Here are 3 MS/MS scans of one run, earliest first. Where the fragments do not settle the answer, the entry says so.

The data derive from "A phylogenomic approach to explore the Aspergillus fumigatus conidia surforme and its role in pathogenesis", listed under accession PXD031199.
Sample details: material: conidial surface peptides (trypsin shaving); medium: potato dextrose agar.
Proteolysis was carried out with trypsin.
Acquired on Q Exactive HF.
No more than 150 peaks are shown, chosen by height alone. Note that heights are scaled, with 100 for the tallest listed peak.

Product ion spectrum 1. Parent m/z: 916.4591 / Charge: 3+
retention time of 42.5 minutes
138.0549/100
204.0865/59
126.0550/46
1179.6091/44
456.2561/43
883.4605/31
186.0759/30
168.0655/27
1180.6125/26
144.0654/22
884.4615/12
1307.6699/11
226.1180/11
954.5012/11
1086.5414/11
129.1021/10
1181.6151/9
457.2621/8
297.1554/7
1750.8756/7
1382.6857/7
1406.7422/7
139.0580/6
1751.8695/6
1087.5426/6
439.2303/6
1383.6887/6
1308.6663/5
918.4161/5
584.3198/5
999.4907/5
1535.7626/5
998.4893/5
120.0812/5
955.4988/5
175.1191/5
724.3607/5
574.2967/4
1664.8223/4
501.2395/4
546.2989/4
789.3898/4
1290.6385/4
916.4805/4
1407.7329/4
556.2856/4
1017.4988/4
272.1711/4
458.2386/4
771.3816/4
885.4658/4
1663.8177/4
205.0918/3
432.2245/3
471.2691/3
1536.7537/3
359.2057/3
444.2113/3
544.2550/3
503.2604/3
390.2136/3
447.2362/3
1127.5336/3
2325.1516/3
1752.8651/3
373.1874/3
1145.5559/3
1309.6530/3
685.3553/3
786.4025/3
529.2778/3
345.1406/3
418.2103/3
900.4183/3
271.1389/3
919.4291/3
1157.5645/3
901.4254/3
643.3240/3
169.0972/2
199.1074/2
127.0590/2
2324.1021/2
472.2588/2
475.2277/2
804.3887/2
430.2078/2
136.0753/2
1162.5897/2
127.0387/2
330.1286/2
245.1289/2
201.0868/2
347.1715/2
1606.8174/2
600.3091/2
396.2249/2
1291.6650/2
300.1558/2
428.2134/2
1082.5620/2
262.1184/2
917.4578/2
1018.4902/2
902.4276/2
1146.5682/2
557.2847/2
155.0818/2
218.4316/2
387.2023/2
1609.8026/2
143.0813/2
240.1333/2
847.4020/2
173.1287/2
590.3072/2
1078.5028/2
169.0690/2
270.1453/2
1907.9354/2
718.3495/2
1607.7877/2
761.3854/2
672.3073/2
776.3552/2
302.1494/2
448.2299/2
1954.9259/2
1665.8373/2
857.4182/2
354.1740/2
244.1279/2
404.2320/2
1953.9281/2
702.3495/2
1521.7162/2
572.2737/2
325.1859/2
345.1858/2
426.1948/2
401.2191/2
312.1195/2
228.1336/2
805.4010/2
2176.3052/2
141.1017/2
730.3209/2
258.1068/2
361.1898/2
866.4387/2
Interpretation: not identified

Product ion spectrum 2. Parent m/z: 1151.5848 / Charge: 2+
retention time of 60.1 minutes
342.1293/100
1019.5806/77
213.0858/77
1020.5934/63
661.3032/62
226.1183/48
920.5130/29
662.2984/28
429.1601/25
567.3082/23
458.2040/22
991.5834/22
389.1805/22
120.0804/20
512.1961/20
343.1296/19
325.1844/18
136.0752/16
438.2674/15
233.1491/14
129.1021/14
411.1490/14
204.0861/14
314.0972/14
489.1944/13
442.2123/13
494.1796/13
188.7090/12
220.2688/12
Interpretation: KGPAPLNLEVPQYSFPDESTL
Certainty: weak
Interpreted peaks: 120.0804 = imm. F | 136.0752 = imm. Y | 226.1183 = int GPA | 233.1491 = y2 | 325.1844 = int PLN | 342.1293 = int PDE | 343.1296 = int PDE+i | 389.1805 = int PQY | 429.1601 = int PDES | 489.1944 = int FPDE | 661.3032 = y6 | 920.5130 = b9 | 1019.5806 = b10

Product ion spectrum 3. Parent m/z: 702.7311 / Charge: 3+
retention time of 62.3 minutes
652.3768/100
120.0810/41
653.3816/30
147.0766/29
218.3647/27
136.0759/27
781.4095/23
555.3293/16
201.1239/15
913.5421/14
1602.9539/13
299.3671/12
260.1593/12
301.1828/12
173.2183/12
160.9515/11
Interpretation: VTGKTLLEAIDAIEPPVRPS
Certainty: weak
Alternative assignments: VTGKTLIEAIDAIEPPVRPS - weak
These differ only by I and L, which have the same mass.
Interpreted peaks for the leading candidate: 201.1239 = b2 | 555.3293 = y5 | 652.3768 = y6 | 653.3816 = y6+i | 781.4095 = y7 | 913.5421 = b9